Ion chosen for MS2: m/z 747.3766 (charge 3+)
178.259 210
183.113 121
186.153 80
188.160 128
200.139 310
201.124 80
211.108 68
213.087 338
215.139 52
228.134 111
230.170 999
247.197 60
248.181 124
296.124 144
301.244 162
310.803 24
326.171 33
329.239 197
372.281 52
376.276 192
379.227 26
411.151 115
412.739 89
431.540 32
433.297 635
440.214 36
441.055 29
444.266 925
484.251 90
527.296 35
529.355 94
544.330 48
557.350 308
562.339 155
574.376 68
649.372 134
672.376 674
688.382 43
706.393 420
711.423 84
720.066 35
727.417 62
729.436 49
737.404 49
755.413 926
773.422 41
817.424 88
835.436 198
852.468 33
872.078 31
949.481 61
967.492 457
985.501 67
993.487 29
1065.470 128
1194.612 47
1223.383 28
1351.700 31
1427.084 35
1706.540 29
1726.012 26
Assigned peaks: 376.276: y1 | 433.297: y2 | 562.339: y3 | 649.372: y4 | 706.393: y5 | 835.436: y6 | 329.239: b1 | 444.266: b2 | 557.350: b3 | 672.376: b4 | 1065.470: b7 | 544.330: y3-H2O | 688.382: y5-H2O | 817.424: y6-H2O | 755.413: b5-H3PO4 | 852.468: b6-H3PO4 | 967.492: b7-H3PO4 | 1194.612: b9-H3PO4 | 301.244: a1 | 529.355: a3 | 200.139: internal IN-CO | 213.087: internal PD | 228.134: internal IN | 326.171: internal PDI | 440.214: internal PDIN | 230.170: tag ion
Candidate: (tmt)-VDIDT(ph)PDINIEGSEGK(tmt)
Confidence: 99%
Molecular formula: C87[13C]8H157N20[15N]2O37P; Error: +2.4 ppm; Explained intensity: 77%; Backbone bonds with an ion: 11 of 15; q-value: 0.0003; Species: Homo sapiens; Observed mass: 2239.108 Da; Order taken from the database: T5-D7, I8-I10

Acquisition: Taxon: Homo sapiens. The study asks how the orphan receptor GPR146 shapes protein abundance and phosphorylation signalling in human SGBS preadipocytes. Control and GPR146 knockdown cells (three replicates each) were multiplexed with TMT6plex and analysed as total proteome input and as TiO2-enriched phosphopeptides, each fractionated by high-pH reversed phase. Proteins were digested with trypsin. The measurements used Orbitrap Fusion Lumos as the mass spectrometer and HCD for fragmentation.